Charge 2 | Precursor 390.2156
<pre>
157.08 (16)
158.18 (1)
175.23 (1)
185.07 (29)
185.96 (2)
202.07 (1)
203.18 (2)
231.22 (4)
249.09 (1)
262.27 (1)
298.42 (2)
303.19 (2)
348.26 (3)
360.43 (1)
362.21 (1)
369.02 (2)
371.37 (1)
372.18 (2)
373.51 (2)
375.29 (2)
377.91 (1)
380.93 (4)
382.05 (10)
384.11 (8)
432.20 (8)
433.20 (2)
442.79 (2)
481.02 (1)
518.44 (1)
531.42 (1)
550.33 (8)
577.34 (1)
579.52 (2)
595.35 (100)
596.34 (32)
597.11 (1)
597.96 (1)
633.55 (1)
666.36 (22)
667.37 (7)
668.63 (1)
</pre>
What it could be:
  IAYGLDK - 80%
  LAYGLDK - 15%
Observed mass: 778.417 Da
Annotation for the first candidate:
157.08: a2
185.07: b2
348.26: b3
382.05: precursor-17^2+
432.20: y4
433.20: y4 isotope
595.35: y5
596.34: y5 isotope
666.36: y6
667.37: y6 isotope

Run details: Organism(s): Homo sapiens. Peptides were produced with trypsin as the protease. Instrument: LTQ Orbitrap Velos (fragmentation by CID). The fragment scans are low resolution (about ±0.5 m/z).